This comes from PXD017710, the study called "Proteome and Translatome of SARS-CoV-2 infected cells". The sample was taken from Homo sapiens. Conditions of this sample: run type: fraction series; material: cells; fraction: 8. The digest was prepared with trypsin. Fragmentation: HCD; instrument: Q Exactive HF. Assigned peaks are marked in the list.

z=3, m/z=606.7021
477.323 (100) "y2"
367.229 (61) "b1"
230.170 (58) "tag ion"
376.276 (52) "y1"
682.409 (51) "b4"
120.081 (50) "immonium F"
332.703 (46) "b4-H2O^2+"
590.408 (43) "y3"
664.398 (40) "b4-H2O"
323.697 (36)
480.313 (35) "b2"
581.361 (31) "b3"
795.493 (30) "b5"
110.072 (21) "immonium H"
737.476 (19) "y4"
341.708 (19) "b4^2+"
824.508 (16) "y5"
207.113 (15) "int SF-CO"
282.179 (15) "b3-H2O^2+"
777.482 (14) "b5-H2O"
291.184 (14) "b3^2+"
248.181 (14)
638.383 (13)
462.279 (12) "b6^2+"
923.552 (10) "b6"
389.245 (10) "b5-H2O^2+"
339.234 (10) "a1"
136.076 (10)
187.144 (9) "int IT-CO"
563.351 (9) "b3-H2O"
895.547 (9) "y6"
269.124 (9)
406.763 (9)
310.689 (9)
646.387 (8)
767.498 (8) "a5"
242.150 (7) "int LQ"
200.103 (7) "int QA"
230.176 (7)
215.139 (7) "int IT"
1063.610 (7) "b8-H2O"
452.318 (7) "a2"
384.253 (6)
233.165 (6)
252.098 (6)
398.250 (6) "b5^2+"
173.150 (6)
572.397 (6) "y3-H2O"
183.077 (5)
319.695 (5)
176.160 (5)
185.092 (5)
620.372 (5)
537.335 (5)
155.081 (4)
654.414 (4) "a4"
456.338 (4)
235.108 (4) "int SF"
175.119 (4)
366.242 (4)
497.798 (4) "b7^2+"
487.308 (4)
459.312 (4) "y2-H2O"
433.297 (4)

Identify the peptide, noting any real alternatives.
(+229.16)-HITTLQASFLTK(+229.16)
Assignment confidence: 99%

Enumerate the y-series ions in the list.
y1, y2, y3, y4, y5 and y6.

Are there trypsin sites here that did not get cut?
Count: 0.

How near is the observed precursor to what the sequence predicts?
Calc. m/z 606.7012, error +1.5 ppm.

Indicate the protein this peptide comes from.
Ras-related protein Rab-21 (RAB21, Q9UL25), residues 48 to 59.